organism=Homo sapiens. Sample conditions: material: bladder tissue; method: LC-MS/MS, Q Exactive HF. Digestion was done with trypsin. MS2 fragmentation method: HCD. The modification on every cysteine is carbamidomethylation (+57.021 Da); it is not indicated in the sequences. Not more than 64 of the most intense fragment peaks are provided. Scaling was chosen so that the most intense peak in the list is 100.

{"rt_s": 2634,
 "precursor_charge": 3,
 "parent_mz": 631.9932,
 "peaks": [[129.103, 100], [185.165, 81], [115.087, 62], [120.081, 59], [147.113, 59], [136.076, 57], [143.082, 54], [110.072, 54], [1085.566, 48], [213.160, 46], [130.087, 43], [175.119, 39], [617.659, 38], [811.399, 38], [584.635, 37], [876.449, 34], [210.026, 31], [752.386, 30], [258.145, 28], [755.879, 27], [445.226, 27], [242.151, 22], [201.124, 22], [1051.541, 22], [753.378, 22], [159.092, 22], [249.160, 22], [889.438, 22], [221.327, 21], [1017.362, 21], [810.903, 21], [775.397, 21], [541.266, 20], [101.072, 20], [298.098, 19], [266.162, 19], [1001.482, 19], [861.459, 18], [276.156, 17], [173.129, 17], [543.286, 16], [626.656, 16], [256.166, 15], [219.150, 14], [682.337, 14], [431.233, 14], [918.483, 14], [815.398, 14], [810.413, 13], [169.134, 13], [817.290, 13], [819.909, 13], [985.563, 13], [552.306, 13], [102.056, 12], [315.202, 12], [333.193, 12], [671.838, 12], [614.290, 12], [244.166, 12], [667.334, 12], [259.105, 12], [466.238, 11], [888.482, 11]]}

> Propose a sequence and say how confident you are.
[+43.0058]-VLQCHKPVHAEYLEK (0.99)

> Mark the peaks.
imm Q	101.072
imm E	102.056
imm H	110.072
a(1)	115.087
y(1)-18	129.103
y(1)-17	130.087
imm Y	136.076
b(1)	143.082
y(1)	147.113
internal LQ	242.151
b(2)	256.166
y(2)-18	258.145
internal HK	266.162
y(2)	276.156
internal CH	298.098
y(7)^2	445.226
y(9)^2	543.286
y(4)	552.306
y(14)^3	584.635
b(11)^2	671.838
y(6)	752.386
b(12)^2	753.378
y(12)^2	755.879
y(13)-18^2	810.903
y(13)-17^2	811.399
y(13)^2	819.909
y(14)^2	876.449
y(7)	889.438
y(9)	1085.566